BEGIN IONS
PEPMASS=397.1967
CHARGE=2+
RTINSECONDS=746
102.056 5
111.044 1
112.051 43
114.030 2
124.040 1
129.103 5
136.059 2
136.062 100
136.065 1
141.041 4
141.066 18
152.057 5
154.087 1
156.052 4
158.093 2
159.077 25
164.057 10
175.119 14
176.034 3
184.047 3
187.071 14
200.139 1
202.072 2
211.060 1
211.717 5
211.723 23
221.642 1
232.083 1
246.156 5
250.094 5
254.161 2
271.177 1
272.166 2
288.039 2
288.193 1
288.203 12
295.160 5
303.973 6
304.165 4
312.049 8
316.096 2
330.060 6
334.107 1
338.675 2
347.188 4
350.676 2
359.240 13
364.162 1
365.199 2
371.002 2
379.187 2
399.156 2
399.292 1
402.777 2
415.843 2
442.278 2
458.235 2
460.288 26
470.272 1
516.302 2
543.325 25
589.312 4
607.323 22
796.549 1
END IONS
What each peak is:
y1: 175.119
y2: 288.203
y3: 359.240
y4: 460.288
y5: 607.323
y5^2: 304.165
b2: 187.071
b3: 334.107
y1-17: 158.093
y2-17: 271.177
y4-18: 442.278
y4-18^2: 221.642
y5-64: 543.325
y5-18: 589.312
y5-64^2: 272.166
y5-18^2: 295.160
b3-18: 316.096
a2: 159.077
prec-64^2: 365.199
immonium E: 102.056
Ranked matches:
1. GEM(ox)TALR, almost certain, 99%
Modifications: oxidation on M3
Elemental formula: C31H56N10O12S
Matched intensity: 38%
Bonds covered: 5 of 6
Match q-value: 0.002
Protein's organism: Mus musculus
Measured neutral mass: 792.379 Da
Order not shown by the fragments: G1-E2

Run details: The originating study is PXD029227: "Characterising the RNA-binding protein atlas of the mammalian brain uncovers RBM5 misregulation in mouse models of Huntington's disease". The sample was prepared from Mus musculus. The sample: material: brain hemisphere dissociated cells; genotype: wild type (R6/2 littermate); treatment: not cross-linked; extract: oligo(dT) pull-down of RNA-bound peptides; method: Q Exactive HF, C18 nanoLC, DDA. Digestion was done with trypsin. Frag. method: HCD.